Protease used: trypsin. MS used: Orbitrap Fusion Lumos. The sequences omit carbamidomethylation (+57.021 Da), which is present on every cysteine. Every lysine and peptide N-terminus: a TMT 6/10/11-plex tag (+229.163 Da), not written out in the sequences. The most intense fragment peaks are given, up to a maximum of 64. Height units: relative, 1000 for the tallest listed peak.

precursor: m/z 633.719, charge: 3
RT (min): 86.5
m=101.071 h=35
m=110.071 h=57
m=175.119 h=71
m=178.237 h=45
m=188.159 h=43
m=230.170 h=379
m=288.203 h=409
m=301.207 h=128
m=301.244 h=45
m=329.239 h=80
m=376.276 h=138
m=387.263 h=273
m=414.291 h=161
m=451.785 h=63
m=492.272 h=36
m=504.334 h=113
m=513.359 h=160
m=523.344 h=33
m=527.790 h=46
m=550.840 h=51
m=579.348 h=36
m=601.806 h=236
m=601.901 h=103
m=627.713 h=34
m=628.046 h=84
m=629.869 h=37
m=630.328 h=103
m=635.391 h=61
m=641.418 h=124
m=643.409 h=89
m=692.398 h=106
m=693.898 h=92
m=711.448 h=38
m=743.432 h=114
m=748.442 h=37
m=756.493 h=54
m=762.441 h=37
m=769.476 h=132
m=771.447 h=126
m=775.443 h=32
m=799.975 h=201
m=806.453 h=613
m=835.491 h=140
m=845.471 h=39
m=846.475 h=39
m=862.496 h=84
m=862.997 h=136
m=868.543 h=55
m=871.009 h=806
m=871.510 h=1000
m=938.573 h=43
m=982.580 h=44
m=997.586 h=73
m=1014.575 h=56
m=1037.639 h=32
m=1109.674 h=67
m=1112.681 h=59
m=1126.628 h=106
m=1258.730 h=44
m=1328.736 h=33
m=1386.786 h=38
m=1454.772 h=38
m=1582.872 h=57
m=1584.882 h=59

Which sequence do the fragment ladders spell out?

For the precursor at m/z 633.719 in charge state 3+, the neutral mass is 1898.135 Da.

y series, read from the C-terminus, beginning at water plus a proton (19.018):
y1 376.276: +357.258 = K(+229.16)
y2 504.334: +128.058 = Q
y? 1258.730: +754.396 = a gap, not read here
y? 1386.786: +128.056 = Q
What remains between the final y ion and the whole peptide (MH+)? 512.36 = a gap, not read here

b series from the N-terminal end, starting value H+ (1.007):
b1 301.207: +300.200 = A with the terminal +229.16
b2 414.291: +113.084 = L/I
b3 513.359: +99.068 = V
b4 641.418: +128.059 = Q
b5 769.476: +128.058 = Q
b6 868.543: +99.067 = V
b7 997.586: +129.043 = E
b8 1126.628: +129.042 = E

b 1126.628 plus y 504.334 differs from the neutral mass plus two protons by 269.19 = a gap that may be L/I + R (this step gives no order)

These steps get as far as ALVQQVEE<gap 269.19>QK, leaving the gaps open. L stands for leucine or isoleucine, which have the same mass.

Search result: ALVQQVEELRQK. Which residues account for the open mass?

The gap of 269.19 is LR, calculated 269.185.
Total: 1898.135 Da calculated, 1898.135 Da from the precursor.

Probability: 99%
Fragment annotation: 101.071: imm Q | 230.170: tag ion | 301.207: b1 | 376.276: y1 | 387.263: y4 2+ | 414.291: b2 | 451.785: y5 2+ | 504.334: y2 | 513.359: b3 | 627.713: parent-H2O 3+ | 628.046: parent-NH3 3+ | 629.869: y8 2+ | 641.418: b4 | 643.409: y3-NH3 | 693.898: y9 2+ | 743.432: y10 2+ | 756.493: y4-NH3 | 762.441: b11 2+ | 769.476: b5 | 799.975: y11 2+ | 868.543: b6 | 997.586: b7 | 1014.575: y6-NH3 | 1126.628: b8 | 1258.730: y8 | 1386.786: y9